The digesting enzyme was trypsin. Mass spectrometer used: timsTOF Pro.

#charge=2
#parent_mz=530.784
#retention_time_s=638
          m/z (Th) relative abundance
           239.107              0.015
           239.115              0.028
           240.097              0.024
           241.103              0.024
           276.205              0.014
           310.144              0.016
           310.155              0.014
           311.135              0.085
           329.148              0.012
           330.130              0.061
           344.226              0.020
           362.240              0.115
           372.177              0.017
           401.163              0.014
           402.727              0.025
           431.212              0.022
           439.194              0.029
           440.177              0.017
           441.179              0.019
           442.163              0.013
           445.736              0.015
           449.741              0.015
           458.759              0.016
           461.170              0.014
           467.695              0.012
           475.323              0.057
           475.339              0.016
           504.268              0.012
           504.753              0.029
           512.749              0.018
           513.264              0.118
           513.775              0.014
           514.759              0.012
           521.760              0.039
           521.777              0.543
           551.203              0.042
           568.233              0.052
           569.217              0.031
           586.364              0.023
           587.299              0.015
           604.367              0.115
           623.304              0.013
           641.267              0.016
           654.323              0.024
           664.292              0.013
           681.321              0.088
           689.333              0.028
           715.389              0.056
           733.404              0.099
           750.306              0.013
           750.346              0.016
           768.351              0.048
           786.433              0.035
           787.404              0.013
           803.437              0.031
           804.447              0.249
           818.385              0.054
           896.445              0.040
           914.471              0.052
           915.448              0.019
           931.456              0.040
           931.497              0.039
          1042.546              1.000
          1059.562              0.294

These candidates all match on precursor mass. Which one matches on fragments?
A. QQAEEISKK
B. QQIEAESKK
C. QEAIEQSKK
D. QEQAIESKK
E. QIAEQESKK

Answer: A
In terms of matched b and y ions, the counts are 6 for A, 4 for B, 3 for C, 3 for D and 2 for E.

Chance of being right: 0.99
Peak assignments:
239.115	b2-18
240.097	b2-17
310.155	b3-18
311.135	b3-17
329.148	int QAE
330.130	int AEE
344.226	y3-18
362.240	y3
372.177	int EEI
402.727	y7^2+
439.194	b4-18
440.177	b4-17
475.323	y4
521.777	parent-18^2+
568.233	b5-18
569.217	b5-17
604.367	y5
681.321	b6-18
733.404	y6
768.351	b7-18
786.433	y7-18
804.447	y7
896.445	b8-18